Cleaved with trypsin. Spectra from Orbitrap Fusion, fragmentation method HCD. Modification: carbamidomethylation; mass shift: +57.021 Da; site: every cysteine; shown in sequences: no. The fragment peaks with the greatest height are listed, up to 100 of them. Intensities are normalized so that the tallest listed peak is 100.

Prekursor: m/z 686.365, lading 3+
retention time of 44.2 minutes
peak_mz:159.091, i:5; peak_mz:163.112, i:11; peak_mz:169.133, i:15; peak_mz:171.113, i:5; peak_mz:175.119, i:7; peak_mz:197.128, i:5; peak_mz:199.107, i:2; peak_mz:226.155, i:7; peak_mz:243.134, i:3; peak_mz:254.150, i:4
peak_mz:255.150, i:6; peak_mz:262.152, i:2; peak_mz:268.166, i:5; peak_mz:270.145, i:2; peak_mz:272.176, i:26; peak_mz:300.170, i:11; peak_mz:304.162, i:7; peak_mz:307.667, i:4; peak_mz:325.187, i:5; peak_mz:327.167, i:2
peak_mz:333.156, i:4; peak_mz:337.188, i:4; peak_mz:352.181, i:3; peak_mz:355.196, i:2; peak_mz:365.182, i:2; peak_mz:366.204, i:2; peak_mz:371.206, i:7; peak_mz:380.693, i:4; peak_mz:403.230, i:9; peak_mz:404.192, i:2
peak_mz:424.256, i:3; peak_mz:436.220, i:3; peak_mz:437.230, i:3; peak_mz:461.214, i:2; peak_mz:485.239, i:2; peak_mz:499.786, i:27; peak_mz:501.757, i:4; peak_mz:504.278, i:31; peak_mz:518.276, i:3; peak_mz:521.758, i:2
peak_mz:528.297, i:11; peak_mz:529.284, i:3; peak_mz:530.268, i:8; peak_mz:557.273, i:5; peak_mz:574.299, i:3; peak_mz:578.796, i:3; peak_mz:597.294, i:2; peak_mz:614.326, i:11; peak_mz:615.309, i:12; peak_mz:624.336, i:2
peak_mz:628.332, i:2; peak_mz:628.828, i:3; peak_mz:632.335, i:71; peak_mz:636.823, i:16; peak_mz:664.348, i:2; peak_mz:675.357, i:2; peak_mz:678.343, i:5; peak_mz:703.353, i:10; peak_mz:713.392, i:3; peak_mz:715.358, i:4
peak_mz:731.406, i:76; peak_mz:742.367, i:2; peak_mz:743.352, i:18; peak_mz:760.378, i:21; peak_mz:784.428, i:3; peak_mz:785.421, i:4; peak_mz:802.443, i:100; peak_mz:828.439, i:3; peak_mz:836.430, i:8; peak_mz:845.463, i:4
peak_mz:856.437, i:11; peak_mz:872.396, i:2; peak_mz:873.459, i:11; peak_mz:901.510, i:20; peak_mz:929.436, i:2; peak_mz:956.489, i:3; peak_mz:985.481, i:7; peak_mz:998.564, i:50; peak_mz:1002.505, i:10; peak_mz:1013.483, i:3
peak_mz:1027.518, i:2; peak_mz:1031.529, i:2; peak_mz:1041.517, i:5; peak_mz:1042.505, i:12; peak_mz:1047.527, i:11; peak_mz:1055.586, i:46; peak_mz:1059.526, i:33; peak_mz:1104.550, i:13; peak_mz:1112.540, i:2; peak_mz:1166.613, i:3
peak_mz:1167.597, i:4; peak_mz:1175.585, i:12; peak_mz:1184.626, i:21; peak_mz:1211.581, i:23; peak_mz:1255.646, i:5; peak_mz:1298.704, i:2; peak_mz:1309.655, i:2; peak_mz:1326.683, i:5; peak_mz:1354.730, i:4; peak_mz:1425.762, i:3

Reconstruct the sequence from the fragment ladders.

Taking the precursor at m/z 686.365 with its charge of 3+, we get a neutral mass of 2056.073 Da.

y ions read from the C-terminal end; the starting point is water plus a proton (19.018):
y1 175.119: +156.101 = R
y2 304.162: +129.043 = E
y3 403.230: +99.068 = V
y4 504.278: +101.048 = T
y5 632.335: +128.057 = Q
y6 731.406: +99.071 = V
y7 802.443: +71.037 = A
y8 901.510: +99.067 = V
y9 998.564: +97.054 = P
y10 1055.586: +57.022 = G
y11 1184.626: +129.040 = E
y13 1354.730: +170.104 = a gap, perhaps A + V, or G + L/I
Remaining mass between the last y ion and MH+: 702.35 = a gap, not read here

Take a proton (1.007) as the start and read the b series from the N-terminus:
b2 300.170: +299.163 = a gap, perhaps L/I + W
b3 371.206: +71.036 = A
b4 518.276: +147.070 = F
b6 703.353: +185.077 = a gap, perhaps A + N, or G + Q
b7 760.378: +57.025 = G
b8 873.459: +113.081 = L/I
b9 1002.505: +129.046 = E
b10 1059.526: +57.021 = G
b12 1255.646: +196.120 = a gap, perhaps P + V
b13 1326.683: +71.037 = A
b14 1425.762: +99.079 = V

Result: [299.163 Da]AF[185.077 Da]GLEGPVAVQTVER, incomplete where a mass is shown. Read L as L or I.

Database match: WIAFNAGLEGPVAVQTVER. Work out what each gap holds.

- WI: calculated 299.163, observed 299.163
- NA: calculated 185.080, observed 185.077
Total: 2056.074 Da calculated, 2056.073 Da from the precursor.

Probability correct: 99%
Fragment ions:
y7: 802.443
y6: 731.406
y5: 632.335
y9: 998.564
y10: 1055.586
b10: 1059.526
y4: 504.278
y9++: 499.786
a2: 272.176
y11: 1184.626
b7: 760.378
y8: 901.510
b7-NH3: 743.352
int(PV-CO): 169.133
y5-NH3: 615.309
b10-NH3: 1042.505
b8: 873.459
b8-NH3: 856.437
b2: 300.170
y10++: 528.297
y5-H2O: 614.326
b6: 703.353
b9: 1002.505
y3: 403.230
y1: 175.119
b3: 371.206
y2: 304.162
b9-NH3: 985.481
int(PV): 197.128
b12: 1255.646
int(GPVA): 325.187
int(PVA): 268.166
int(GL): 171.113
b13: 1326.683
W immonium: 159.091
b10-H2O: 1041.517
int(GPV): 254.150
y7-NH3: 785.421
y13: 1354.730
y11-NH3: 1167.597
y5-H2O++: 307.667
int(AFN): 333.156
a8: 845.463
y7-H2O: 784.428
y11-H2O: 1166.613
b4: 518.276
y14++: 713.392
b14: 1425.762
int(LE): 243.134
a6: 675.357
b13-NH3: 1309.655
int(AFNA): 404.192
a10: 1031.529
b7-H2O: 742.367
y6++: 366.204
y18+++: 624.336